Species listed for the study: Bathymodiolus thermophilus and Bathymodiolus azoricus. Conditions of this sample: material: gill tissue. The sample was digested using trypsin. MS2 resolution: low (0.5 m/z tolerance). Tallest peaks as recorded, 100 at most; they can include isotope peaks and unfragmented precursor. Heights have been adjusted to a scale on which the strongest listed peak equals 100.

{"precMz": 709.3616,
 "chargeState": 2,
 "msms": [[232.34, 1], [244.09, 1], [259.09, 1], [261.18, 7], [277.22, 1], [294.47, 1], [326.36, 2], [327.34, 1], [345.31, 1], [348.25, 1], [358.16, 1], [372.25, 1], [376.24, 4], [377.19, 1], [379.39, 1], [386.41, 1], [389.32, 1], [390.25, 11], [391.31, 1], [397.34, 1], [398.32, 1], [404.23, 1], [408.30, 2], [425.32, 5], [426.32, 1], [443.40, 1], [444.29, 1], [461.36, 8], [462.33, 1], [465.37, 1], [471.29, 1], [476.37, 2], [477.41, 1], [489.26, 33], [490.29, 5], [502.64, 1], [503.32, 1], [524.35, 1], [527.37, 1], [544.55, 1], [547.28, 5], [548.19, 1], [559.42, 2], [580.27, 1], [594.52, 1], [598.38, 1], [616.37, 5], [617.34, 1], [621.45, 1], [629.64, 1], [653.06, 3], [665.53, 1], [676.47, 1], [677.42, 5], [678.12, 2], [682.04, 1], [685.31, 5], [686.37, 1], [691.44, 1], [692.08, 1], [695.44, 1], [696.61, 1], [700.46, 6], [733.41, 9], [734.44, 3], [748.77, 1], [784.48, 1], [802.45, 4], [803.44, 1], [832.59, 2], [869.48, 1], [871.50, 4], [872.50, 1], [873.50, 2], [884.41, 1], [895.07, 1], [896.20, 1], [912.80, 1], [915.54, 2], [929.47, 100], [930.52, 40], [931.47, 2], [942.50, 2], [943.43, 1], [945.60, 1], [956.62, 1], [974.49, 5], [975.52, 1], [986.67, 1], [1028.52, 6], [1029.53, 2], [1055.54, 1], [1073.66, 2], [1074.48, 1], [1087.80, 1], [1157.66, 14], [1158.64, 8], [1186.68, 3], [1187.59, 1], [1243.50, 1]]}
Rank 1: LM[Oxidation]EVPVGEAMLGR
Probability: 0.99
Calculated monoisotopic mass: 1416.7105 Da
Backbone bonds with an ion: 7 of 12
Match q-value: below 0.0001
Measured neutral mass: 1416.709 Da
Residues whose order the peaks leave open: P5-V6, G7-E8, A9-L11, G12-R13
Peaks accounted for:
547.28 y5
733.41 y7
929.47 y9
1028.52 y10
1157.66 y11
653.06 y12^2
261.18 b2
390.25 b3
489.26 b4
685.31 b6
871.50 b8
1186.68 b11
461.36 a4
700.46 parent-H2O^2
391.31 b3 isotope
490.29 b4 isotope
548.19 y5 isotope
686.37 b6 isotope
734.44 y7 isotope
872.50 b8 isotope
930.52 y9 isotope
1029.53 y10 isotope
1158.64 y11 isotope
1187.59 b11 isotope